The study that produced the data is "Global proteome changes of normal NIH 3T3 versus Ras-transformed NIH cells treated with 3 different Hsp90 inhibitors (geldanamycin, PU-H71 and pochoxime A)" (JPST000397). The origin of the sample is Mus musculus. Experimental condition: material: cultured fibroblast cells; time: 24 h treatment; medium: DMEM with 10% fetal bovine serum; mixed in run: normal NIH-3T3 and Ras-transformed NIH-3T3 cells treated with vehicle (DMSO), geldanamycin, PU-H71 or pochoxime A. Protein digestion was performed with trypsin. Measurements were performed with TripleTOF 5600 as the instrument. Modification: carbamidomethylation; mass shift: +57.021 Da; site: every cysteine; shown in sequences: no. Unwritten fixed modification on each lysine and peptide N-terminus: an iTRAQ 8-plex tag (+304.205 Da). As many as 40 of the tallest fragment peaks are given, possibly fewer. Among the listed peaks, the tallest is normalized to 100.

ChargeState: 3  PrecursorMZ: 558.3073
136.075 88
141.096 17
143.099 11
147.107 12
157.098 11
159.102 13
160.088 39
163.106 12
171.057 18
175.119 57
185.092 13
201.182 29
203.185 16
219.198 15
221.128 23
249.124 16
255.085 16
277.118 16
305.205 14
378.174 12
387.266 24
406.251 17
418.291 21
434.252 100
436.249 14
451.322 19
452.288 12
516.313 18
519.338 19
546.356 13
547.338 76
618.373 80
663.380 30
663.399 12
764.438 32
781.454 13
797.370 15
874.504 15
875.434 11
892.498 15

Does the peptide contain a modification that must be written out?
None.

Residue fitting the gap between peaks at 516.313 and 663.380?
The spacing of 147.067 matches phenylalanine (F), whose residue mass is 147.068.

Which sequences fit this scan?
ELAYQTFEVLR
Confidence in the match: 99%
Alternative assignments: none

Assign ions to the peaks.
[(136.08, "imm Y"), (175.12, "y1"), (221.13, "int. TF-CO"), (249.12, "int. TF"), (277.12, "int. FE"), (387.27, "y3"), (434.25, "b1"), (516.31, "y4"), (519.34, "a2"), (547.34, "b2"), (618.37, "b3"), (663.38, "y5"), (764.44, "y6"), (781.45, "b4"), (892.50, "y7")]